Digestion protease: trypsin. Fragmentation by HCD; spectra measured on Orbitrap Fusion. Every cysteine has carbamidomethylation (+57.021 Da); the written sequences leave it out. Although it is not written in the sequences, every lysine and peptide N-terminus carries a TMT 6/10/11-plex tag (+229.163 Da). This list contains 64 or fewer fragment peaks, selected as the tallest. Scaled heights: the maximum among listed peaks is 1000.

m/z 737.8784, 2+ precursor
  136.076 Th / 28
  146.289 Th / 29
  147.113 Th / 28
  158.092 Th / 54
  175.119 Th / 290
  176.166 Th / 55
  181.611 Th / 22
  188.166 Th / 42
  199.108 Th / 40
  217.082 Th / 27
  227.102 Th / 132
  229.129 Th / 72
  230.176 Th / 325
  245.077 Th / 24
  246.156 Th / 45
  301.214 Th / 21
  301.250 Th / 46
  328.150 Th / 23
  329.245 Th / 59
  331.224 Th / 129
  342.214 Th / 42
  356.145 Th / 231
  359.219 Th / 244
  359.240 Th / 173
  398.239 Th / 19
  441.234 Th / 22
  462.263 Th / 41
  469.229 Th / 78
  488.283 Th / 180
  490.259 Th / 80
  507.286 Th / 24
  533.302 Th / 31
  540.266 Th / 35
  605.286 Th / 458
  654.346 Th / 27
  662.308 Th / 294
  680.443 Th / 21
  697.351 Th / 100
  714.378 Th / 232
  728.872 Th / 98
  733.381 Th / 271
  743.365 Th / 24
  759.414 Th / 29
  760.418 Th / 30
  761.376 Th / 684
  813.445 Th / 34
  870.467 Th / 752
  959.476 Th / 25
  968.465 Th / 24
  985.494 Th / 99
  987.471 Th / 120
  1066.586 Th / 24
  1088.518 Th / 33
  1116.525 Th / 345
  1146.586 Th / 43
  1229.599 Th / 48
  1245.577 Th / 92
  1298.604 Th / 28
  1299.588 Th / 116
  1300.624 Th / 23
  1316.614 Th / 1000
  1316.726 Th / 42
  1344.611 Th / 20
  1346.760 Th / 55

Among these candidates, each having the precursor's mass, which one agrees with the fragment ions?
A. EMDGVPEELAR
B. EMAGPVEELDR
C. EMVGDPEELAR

Selected: A, EMDGVPEELAR. The b and y ions that match come to 17 for A, 6 for B and 13 for C.

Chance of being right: 0.99
Assignments:
158.092 y1-NH3
175.119 y1
199.108 internal PE-CO
227.102 internal PE
229.129 y2-NH3
246.156 y2
331.224 a1
342.214 y3-NH3
356.145 internal PEE
359.219 b1
359.240 y3
462.263 a2
469.229 internal PEEL
488.283 y4
490.259 b2
540.266 internal PEELA
605.286 b3
662.308 b4
697.351 y6-NH3
714.378 y6
728.872 prec-H2O^2
743.365 b5-H2O
761.376 b5
813.445 y7
870.467 y8
959.476 a7
968.465 y9-NH3
985.494 y9
987.471 b7
1088.518 a8
1116.525 b8
1229.599 b9
1300.624 b10